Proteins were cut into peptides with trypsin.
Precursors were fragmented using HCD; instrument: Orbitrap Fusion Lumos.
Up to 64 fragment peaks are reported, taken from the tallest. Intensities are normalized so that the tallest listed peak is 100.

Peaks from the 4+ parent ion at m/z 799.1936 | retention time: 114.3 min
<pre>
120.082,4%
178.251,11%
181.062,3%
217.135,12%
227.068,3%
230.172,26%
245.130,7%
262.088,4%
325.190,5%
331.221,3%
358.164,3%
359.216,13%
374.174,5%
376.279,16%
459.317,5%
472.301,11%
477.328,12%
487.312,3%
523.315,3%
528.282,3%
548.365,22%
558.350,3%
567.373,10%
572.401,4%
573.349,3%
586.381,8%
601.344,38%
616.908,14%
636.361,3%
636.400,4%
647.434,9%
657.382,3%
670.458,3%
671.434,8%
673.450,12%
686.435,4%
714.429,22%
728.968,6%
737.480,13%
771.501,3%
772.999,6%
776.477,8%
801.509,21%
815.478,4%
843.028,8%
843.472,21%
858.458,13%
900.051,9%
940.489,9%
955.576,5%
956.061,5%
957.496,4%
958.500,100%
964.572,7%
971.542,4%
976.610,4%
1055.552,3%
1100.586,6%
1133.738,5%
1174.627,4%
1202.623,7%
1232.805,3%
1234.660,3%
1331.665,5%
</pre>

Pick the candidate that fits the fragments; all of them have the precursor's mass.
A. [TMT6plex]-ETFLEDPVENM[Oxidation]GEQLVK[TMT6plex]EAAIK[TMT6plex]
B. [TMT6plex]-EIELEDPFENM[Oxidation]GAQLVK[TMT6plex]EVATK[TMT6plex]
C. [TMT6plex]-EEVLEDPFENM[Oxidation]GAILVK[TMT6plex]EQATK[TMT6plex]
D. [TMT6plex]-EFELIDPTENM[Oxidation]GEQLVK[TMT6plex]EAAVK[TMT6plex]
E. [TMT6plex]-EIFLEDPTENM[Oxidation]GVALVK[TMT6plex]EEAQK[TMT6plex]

B

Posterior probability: 99%
Annotation:
120.082 Imm-F
217.135 int(PF-CO)
230.172 intact tag
245.130 int(PF)
262.088 int(NM[Oxidation])
331.221 a1+
358.164 int(LED)
359.216 b1+
374.174 int(PFE)
376.279 y1+
459.317 y2-H2O+
472.301 b2+
477.328 y2+
487.312 int(K[TMT6plex]E)
548.365 y3+
567.373 y6++
573.349 a3+
586.381 int(VK[TMT6plex]E)
601.344 b3+
616.908 y7++
647.434 y4+
673.450 y8++
686.435 a4+
714.429 b4+
728.968 y9-NH3++
737.480 y9++
772.999 y10++
776.477 y5+
801.509 y11++
815.478 a5+
843.472 b5+
940.489 b6-H2O+
958.500 b6+
1055.552 b7+
1133.738 y6+
1174.627 a8+
1202.623 b8+
1232.805 y7+
1331.665 b9+